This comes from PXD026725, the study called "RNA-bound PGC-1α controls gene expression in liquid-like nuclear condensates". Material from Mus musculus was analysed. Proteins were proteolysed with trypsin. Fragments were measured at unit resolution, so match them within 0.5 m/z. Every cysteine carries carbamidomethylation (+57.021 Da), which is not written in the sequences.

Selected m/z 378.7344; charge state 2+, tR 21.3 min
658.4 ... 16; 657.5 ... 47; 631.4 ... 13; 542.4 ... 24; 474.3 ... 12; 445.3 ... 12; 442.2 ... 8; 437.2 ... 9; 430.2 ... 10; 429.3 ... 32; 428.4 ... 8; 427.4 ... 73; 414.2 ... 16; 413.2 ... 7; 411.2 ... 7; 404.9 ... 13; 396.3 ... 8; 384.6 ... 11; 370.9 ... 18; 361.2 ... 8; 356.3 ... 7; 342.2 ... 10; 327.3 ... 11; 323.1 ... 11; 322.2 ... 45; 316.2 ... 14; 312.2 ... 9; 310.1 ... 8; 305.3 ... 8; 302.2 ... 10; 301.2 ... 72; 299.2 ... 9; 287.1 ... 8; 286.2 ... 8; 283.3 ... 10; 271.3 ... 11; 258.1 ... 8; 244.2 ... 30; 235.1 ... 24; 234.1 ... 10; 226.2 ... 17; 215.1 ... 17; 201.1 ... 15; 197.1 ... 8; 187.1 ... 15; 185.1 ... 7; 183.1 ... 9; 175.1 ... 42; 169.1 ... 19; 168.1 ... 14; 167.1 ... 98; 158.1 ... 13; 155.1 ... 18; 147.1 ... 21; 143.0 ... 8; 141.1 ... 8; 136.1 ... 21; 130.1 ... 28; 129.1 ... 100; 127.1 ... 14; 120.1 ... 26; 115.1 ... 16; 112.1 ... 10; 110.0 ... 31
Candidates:
1. VDIKGPK - 0.50
2. VDLKGPK - 0.50
Fragment assignments for the first candidate: y1-H2O 129.1; y1 147.1; a2 187.1; b2-H2O 197.1; b2 215.1; y2-H2O 226.2; y2 244.2; y3 301.2; y4-H2O 411.2; y4 429.3; y4 M+1 430.2; y5 542.4; y6 657.5; y6 M+1 658.4